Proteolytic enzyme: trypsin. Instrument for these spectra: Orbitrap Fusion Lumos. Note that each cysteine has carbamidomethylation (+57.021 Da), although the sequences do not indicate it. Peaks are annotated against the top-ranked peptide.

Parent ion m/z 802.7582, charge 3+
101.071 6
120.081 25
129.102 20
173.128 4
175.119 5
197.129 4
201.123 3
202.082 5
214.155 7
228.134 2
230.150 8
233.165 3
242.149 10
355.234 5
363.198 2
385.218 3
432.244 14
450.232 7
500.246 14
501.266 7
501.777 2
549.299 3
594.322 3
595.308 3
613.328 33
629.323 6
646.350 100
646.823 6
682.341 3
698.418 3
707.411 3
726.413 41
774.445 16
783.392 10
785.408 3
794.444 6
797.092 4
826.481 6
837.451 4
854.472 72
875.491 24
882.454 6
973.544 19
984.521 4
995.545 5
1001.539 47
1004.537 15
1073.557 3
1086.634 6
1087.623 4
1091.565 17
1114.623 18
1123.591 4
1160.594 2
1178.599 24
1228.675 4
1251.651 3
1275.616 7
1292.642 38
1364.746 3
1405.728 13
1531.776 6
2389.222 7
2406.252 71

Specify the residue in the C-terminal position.
R, arginine.

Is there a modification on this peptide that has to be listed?
Modifications to report: none.

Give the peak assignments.
101.071: Imm-Q, 120.081: b_2-NH3²⁺, 175.119: y_1, 197.129: internal PV, 202.082: internal NS, 214.155: internal LQ-CO, 228.134: internal IN, 230.150: internal TK, 242.149: internal LQ, 355.234: internal LLQ, 363.198: y_3, 385.218: b_3, 450.232: y_4, 500.246: b_4, 549.299: y_5, 613.328: b_5, 629.323: y_6-NH3, 646.350: y_6, 646.823: y_12²⁺, 698.418: a_6, 726.413: b_6, 774.445: y_7, 826.481: a_7, 837.451: b_7-NH3, 854.472: b_7, 875.491: y_8, 973.544: a_8, 984.521: b_8-NH3, 1001.539: b_8, 1004.537: y_9, 1073.557: y_10-H2O, 1086.634: a_9, 1091.565: y_10, 1114.623: b_9, 1160.594: y_11-H2O, 1178.599: y_11, 1228.675: b_10, 1275.616: y_12-NH3, 1292.642: y_12, 1405.728: y_13, 1531.776: b_13, 2406.252: prec

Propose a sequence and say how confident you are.
RVEDLLQFINSSETKPVSSTR
Reliability: 99%
Other possibilities: none

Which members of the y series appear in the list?
y1, y3, y4, y5, y6, y7, y8, y9, y10, y11, y12 and y13.

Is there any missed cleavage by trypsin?
The number of missed sites is 1: after R1.